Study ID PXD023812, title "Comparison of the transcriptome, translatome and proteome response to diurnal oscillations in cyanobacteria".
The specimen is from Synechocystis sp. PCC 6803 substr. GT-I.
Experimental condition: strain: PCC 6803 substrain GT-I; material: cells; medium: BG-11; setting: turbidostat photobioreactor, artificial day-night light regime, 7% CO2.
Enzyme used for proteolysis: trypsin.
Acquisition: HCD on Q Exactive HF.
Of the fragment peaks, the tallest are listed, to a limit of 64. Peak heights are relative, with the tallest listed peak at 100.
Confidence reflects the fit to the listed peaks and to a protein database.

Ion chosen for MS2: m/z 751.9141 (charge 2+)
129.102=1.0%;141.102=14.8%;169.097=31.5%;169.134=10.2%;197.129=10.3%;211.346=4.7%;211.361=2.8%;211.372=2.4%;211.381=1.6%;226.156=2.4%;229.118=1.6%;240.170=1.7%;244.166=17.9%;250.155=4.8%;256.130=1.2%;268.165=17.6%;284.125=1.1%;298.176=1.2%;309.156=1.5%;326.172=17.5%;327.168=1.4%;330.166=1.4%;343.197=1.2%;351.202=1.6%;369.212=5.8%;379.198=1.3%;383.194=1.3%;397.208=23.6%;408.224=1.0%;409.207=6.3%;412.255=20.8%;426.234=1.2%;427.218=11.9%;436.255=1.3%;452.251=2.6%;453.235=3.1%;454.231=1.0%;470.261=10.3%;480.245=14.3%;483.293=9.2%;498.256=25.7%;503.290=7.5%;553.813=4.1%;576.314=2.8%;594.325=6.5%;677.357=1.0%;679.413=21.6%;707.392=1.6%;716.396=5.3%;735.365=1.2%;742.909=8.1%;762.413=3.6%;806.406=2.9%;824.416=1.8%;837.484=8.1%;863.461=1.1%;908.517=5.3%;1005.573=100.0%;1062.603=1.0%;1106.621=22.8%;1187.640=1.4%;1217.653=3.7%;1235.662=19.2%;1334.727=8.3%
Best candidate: APVETPASAPVAPAPK 99%
PTMs: none
Error: -0.3 ppm
Bond coverage: 11 of 15
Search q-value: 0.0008
Observed mass: 1501.814 Da
Residues the ladder does not order: S8-A9, P10-V11, P13-A14, P15-K16
Fragment assignments:
ion	m/z
y1-H2O	129.10
a2	141.10
b2	169.10
int(PV-CO)	169.13
int(PV)	197.13
y2-H2O	226.16
int(VE)	229.12
a3	240.17
y2	244.17
b3-H2O	250.16
int(PAS)	256.13
b3	268.17
y3-NH3	298.18
int(PVE)	326.17
int(PASA)	327.17
int(VET)	330.17
a4	369.21
b4-H2O	379.20
b4	397.21
y4	412.26
int(PVET)	427.22
int(PVAPA)	436.26
a5	470.26
b5-H2O	480.25
y5	483.29
b5	498.26
y11++	503.29
y12++	553.81
y7	679.41
y15-H2O++	707.39
y15++	716.40
b8-H2O	735.37
parent-H2O++	742.91
b9-H2O	806.41
b9	824.42
y9	837.48
y10	908.52
y11	1005.57
y12	1106.62
y13-H2O	1217.65
y13	1235.66
y14	1334.73